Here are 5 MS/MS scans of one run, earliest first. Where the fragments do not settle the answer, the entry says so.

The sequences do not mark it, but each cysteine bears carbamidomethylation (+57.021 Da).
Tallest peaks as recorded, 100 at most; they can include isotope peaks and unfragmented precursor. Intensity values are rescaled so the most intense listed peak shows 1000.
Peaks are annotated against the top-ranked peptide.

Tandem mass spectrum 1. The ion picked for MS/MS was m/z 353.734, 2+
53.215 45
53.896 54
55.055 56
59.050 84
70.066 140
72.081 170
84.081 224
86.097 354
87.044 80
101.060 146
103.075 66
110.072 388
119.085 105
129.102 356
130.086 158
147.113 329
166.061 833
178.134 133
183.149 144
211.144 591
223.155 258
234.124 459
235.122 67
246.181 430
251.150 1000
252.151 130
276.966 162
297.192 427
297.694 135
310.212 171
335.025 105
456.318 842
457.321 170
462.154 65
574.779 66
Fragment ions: -
Proposed sequence: no peptide assigned

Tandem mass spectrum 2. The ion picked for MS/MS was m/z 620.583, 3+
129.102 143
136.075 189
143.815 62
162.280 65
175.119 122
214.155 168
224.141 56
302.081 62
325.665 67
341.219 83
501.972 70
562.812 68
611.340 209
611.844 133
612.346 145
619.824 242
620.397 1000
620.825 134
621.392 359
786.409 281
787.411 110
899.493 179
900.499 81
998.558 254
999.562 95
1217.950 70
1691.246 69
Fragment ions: -
Proposed sequence: unidentified
Some peaks fit a peptide that may have been co-isolated: QIVISSDRPPK/2 at m/z 620.36, with b3 341.219, y5 612.346, y7 786.409, b8 899.493, y9 998.558

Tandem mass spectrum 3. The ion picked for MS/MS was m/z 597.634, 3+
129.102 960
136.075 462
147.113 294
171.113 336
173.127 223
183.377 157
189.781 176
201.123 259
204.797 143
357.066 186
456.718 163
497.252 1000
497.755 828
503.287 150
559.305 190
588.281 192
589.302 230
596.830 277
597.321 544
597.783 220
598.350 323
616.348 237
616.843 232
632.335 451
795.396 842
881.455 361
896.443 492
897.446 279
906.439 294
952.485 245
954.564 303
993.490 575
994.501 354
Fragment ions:
y1	147.113
y8	993.490
y8^2	497.252
b2	171.113
y1-H2O	129.102
imm. Y	136.075
y8^2 13C	497.755
y8 13C	994.501
Proposed sequence: LGQERDVHIYNM[Oxidation]ATK - low

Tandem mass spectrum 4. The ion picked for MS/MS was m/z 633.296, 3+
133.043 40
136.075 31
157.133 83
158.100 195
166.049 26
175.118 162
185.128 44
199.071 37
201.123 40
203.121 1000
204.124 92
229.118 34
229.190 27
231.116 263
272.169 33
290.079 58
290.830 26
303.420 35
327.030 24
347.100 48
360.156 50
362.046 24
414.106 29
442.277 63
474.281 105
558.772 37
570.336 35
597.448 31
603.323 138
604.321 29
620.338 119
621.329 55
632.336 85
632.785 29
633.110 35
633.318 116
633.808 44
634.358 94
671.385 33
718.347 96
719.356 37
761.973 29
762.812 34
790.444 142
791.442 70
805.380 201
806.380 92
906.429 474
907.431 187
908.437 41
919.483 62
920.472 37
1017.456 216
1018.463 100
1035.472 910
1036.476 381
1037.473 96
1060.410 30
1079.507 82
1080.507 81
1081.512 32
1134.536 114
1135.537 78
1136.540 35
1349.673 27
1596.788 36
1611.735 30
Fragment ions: -
Proposed sequence: no reliable match
Some peaks fit a peptide that may have been co-isolated: MVETSDEWIR/2 at m/z 633.30, with y1 175.118, b2 231.116, b3 360.156, y3 474.281, y4 603.323, y5 718.347, y6 805.380, y7 906.429, y8 1035.472, y9 1134.536

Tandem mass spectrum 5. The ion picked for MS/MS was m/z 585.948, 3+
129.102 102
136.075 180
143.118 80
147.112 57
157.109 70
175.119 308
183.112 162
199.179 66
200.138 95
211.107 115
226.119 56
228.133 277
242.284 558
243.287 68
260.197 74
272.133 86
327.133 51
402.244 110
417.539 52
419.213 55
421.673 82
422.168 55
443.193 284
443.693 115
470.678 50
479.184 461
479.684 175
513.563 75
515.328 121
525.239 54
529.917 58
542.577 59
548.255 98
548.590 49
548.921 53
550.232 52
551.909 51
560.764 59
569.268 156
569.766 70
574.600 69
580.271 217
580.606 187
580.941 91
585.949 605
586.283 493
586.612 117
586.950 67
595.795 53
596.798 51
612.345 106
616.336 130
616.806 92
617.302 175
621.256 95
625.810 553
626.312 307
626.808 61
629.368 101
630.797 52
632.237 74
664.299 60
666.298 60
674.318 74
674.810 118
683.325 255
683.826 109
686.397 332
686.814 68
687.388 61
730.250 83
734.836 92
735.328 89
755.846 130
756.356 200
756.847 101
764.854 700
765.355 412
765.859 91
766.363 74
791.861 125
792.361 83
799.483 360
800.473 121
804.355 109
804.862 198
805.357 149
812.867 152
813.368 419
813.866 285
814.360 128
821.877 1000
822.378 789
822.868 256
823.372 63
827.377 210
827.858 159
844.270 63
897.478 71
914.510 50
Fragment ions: -
Proposed sequence: unknown

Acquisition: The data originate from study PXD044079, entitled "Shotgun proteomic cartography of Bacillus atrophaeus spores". The sample comes from Bacillus atrophaeus ATCC 9372. Sample conditions: strain: ATCC 9372; material: spores; extract: SDS-PAGE single band, trypsin digest. Protease for the digest: trypsin. Analysis was carried out on Q Exactive HF.